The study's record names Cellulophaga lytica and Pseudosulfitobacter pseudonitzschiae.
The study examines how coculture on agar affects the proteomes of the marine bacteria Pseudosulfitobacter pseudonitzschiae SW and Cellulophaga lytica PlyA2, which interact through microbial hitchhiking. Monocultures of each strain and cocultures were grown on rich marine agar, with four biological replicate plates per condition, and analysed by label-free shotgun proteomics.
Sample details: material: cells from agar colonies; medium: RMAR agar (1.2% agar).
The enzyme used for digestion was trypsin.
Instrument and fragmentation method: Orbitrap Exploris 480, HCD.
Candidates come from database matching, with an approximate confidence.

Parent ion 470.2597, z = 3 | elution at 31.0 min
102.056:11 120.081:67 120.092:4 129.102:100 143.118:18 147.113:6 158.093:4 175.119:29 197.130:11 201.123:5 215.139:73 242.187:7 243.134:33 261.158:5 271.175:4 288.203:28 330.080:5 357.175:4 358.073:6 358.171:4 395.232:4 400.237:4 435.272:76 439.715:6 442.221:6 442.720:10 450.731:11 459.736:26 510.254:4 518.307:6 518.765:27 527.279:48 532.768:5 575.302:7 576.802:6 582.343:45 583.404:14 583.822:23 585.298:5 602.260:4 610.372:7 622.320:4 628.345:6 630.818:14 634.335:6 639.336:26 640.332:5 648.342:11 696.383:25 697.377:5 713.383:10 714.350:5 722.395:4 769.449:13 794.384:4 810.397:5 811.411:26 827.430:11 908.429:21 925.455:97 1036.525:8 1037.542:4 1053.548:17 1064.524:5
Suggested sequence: LEIKNDNFFLR, near certain
Molecular formula: C65H101N17O18
Error: +4.4 ppm
Explained intensity: 68%
Cleavages seen: 10 of 10
Taxon: Cellulophaga lytica
Observed mass: 1407.757 Da
Residues the ladder does not order: none
Assigned peaks:
ion	m/z
E immonium	102.056
F immonium	120.081
y1-NH3	158.093
y1	175.119
a2	215.139
internal IK	242.187
b2	243.134
internal FL	261.158
y2-NH3	271.175
y2	288.203
internal KND	358.171
y3	435.272
y8-NH3++	518.765
y8++	527.279
y9-NH3++	575.302
y4	582.343
y9++	583.822
y10-H2O++	639.336
y10++	648.342
y5	696.383
b6	713.383
y6-NH3	794.384
b7-NH3	810.397
y6	811.411
b7	827.430
y7-NH3	908.429
y7	925.455
y8-NH3	1036.525
y8	1053.548